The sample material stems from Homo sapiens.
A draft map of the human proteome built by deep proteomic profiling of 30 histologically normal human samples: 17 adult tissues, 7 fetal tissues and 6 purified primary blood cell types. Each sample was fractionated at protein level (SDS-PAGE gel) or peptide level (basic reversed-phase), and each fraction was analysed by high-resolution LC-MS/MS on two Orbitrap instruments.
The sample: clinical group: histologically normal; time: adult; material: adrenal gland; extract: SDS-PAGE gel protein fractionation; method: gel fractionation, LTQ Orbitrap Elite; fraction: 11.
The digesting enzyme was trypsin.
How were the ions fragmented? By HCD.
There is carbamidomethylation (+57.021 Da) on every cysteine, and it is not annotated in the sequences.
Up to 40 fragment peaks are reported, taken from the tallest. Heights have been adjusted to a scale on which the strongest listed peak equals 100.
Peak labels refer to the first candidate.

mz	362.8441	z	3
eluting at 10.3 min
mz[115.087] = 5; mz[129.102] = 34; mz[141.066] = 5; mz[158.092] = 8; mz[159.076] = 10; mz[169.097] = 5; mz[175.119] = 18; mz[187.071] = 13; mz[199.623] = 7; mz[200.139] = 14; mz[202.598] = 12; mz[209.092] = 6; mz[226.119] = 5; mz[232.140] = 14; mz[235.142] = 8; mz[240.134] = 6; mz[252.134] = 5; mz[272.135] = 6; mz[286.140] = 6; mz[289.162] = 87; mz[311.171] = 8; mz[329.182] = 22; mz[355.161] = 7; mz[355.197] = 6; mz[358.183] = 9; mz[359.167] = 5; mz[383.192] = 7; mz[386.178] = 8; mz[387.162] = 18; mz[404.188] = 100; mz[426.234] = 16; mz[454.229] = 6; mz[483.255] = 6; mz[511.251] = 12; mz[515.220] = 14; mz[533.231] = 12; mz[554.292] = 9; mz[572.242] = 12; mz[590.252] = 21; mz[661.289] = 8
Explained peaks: 158.092 is y1-NH3, 159.076 is int GE-CO, 169.097 is int PA, 175.119 is y1, 187.071 is int GE, 200.139 is b2, 202.598 is y4^2, 226.119 is int PAG, 232.140 is y2, 240.134 is b5-H2O^2, 272.135 is y3-NH3, 289.162 is y3, 311.171 is b3-H2O, 329.182 is b3, 355.161 is int EPAG, 355.197 is int KEP, 386.178 is y4-H2O, 387.162 is y4-NH3, 404.188 is y4, 426.234 is b4, 515.220 is y5-H2O, 533.231 is y5, 554.292 is b6, 572.242 is y6-H2O, 590.252 is y6, 661.289 is y7
Best hit: AKEPAGEN[Deamidated]GGR
P(correct): 99%
Formula: C43H71N15O18 | Precursor error: +0.3 ppm | Explained intensity: 79% | Bond coverage: 9 of 10 | Protein match: NADPH--cytochrome P450 reductase (POR, P16435) | Organism: Homo sapiens | Observed mass: 1085.510 Da